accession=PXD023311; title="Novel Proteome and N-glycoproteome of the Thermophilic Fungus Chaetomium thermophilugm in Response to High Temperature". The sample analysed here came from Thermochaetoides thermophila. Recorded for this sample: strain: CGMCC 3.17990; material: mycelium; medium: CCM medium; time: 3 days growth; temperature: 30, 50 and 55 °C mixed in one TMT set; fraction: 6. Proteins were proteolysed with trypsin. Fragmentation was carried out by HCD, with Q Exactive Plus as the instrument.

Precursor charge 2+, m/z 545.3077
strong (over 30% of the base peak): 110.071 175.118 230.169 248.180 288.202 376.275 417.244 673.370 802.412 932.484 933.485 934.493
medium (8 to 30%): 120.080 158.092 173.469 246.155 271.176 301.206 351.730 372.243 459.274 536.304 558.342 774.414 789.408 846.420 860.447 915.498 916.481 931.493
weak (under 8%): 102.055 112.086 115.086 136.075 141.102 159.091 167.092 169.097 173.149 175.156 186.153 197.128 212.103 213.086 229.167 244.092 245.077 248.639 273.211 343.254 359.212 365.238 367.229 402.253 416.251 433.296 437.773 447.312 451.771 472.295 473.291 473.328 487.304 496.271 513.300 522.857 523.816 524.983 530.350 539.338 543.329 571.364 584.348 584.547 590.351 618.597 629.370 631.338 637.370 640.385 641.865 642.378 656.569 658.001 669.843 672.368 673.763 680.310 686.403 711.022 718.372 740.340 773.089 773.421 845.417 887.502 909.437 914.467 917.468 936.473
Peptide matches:
#1 [TMT6plex]-AASVDELR, probability 0.99
Mods: a TMT 6/10/11-plex tag on the N-terminus
Chemical formula: C43[13C]4H81N12[15N]O16
Precursor mass error: -1.9 ppm
Share of listed intensity explained: 46%
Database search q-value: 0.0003
Observed mass: 1088.601 Da
Order taken from the database: none
Interpreted peaks:
102.055 immonium E
112.086 immonium R-NH3
158.092 y1-NH3
175.118 y1
230.169 whole tag
271.176 y2-NH3
273.211 a1
288.202 y2
301.206 b1
372.243 b2
417.244 y3
459.274 b3
530.350 a4
536.304 prec-H2O^2
558.342 b4
631.338 y5
673.370 b5
718.372 y6
774.414 a6
789.408 y7
802.412 b6
887.502 a7
915.498 b7